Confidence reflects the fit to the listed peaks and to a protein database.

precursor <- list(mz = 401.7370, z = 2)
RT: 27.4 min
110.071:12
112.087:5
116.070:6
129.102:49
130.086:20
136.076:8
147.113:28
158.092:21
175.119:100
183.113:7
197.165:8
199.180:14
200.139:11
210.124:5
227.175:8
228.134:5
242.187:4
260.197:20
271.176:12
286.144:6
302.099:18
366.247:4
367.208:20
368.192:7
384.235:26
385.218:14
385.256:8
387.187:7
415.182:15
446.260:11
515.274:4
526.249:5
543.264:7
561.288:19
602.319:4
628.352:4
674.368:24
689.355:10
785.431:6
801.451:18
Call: KIEGDLK
Match probability: 0.90
Modified residues: none | Formula: C35H63N9O12 | Explained intensity: 35% | Backbone bonds with an ion: 4 of 6 | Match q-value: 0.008
Annotation:
110.071:12 = none
112.087:5 = none
116.070:6 = none
129.102:49 = y1-H2O
130.086:20 = y1-NH3
136.076:8 = none
147.113:28 = y1
158.092:21 = none
175.119:100 = none
183.113:7 = none
197.165:8 = none
199.180:14 = none
200.139:11 = none
210.124:5 = none
227.175:8 = none
228.134:5 = none
242.187:4 = b2
260.197:20 = y2
271.176:12 = none
286.144:6 = none
302.099:18 = internal-EGD
366.247:4 = none
367.208:20 = none
368.192:7 = none
384.235:26 = none
385.218:14 = none
385.256:8 = none
387.187:7 = none
415.182:15 = internal-IEGD
446.260:11 = none
515.274:4 = none
526.249:5 = b5-NH3
543.264:7 = none
561.288:19 = y5
602.319:4 = none
628.352:4 = none
674.368:24 = y6
689.355:10 = none
785.431:6 = none
801.451:18 = none

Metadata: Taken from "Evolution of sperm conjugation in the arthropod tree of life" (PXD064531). Experimental condition: organism: Cuerna striata; material: spermatostyles (pooled from several males); extract: SDS-PAGE gel slice, in-gel tryptic digest; fraction: gel slice 4. Digestion enzyme: trypsin. The mass spectrometer was Orbitrap Fusion Lumos.